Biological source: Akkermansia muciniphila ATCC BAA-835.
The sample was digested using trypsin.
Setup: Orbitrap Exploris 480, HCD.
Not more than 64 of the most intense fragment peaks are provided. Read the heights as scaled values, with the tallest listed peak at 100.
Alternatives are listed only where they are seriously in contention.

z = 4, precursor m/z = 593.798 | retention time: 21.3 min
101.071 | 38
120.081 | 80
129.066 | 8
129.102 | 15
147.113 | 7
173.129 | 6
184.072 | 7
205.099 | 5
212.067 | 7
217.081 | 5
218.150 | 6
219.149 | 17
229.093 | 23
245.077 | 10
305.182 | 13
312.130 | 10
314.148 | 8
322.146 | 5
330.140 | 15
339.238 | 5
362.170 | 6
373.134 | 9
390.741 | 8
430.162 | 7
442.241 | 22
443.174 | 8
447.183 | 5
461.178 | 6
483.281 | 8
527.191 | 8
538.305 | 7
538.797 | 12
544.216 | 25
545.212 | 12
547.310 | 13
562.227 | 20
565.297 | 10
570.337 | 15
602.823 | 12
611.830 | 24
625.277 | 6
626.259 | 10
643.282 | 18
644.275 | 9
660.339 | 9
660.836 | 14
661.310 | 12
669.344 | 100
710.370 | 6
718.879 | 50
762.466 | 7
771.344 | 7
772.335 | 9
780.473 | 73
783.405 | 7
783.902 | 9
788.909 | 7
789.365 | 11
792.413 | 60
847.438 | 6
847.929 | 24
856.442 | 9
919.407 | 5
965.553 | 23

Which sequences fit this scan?
NNTMTVQFVDEQGQPIKHSAK (near certain)

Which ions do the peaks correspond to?
669.344 (y12^2); 120.081 (immonium F); 780.473 (y7); 792.413 (y14^2); 718.879 (y13^2); 101.071 (immonium Q); 544.216 (b5-H2O); 611.830 (y11^2); 847.929 (y15-NH3^2); 229.093 (b2); 965.553 (y9); 442.241 (y4); 562.227 (b5); 643.282 (b6-H2O); 570.337 (y5); 129.102 (y1-H2O); 330.140 (b3); 660.836 (y12-NH3^2); 305.182 (y3); 547.310 (y10^2); 602.823 (y11-H2O^2); 538.797 (y10-NH3^2); 245.077 (internal DE); 312.130 (b3-H2O); 644.275 (b6-NH3); 772.335 (b7-NH3); 856.442 (y15^2); 373.134 (internal DEQ); 660.339 (y12-H2O^2); 783.902 (y14-NH3^2); 314.148 (internal QGQ); 443.174 (b4-H2O); 390.741 (y7^2); 483.281 (y9^2); 212.067 (b2-NH3); 783.405 (y14-H2O^2); 762.466 (y7-H2O); 538.305 (y10-H2O^2); 771.344 (b7-H2O); 147.113 (y1); 461.178 (b4); 847.438 (y15-H2O^2); 362.170 (internal FVD); 710.370 (y13-NH3^2); 218.150 (y2); 919.407 (b8-NH3); 217.081 (internal DE-CO); 339.238 (internal PIK)

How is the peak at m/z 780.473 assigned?
m/z 780.473: y7, the last 7 residues (PIKHSAK), charge 1+.

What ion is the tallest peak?
m/z 669.344 is y12^2: the last 12 residues (DEQGQPIKHSAK), charge 2+.

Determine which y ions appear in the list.
y1, y2, y3, y4, y5, y7, y9, y10, y11, y12, y13, y14 and y15.